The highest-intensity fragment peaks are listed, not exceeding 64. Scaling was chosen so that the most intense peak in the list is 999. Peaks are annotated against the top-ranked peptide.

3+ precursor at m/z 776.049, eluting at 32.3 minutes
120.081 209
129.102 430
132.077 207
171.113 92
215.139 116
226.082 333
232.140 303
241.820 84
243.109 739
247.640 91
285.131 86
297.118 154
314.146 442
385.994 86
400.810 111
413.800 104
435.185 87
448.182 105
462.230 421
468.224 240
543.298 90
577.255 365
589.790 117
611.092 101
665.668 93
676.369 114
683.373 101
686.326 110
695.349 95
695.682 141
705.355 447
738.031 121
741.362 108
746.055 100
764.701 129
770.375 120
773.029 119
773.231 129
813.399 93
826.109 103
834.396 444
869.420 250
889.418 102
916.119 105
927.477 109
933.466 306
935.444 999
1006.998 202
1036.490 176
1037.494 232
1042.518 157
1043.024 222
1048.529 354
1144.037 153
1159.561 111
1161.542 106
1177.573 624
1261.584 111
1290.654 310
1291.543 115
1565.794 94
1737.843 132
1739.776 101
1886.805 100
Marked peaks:
232.14	y2 +GR
462.23	y4 +TE
577.26	y5 +D
705.36	y6 +K
834.40	y7 +E
935.44	y8 +T
468.22	y8²⁺
1048.53	y9 +I
1177.57	y10 +E
1290.65	y11 +I
1737.84	y15
869.42	y15²⁺
933.47	y16²⁺ +K
1007.00	y17²⁺ +F
1042.52	y18²⁺ +A
695.35	y18³⁺
738.03	y19³⁺ +Q
243.11	b2 +NQ
314.15	b3 +A
889.42	b8
1036.49	b9 +F
1159.56	y10-H2O
226.08	b2-NH3
297.12	b3-NH3
686.33	b6-NH3
1261.58	b11-NH3
770.38	precursor-NH3³⁺
215.14	int(IT)
448.18	int(NGEF)
120.08	imm. F
695.68	y18³⁺ iso1
1043.02	y18²⁺ iso1
Interpretation: NQAFKNGEFIEITEKDTEGR
Probability: 99%
Elemental formula: C100H156N28O36; Share of listed intensity explained: 70%; Source protein: Alkyl hydroperoxide reductase C (ahpC, P0AE10); Protein positions: 13-32; Protein's organism: Escherichia coli

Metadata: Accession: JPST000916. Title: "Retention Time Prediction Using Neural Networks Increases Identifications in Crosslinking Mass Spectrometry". Sample organism: Escherichia coli. Conditions of this sample: material: Fanconi anaemia monoubiquitin ligase complex; extract: SCX fractionation; fraction: SCX 25 to 28. The protease used was trypsin. MS/MS acquired on Q Exactive.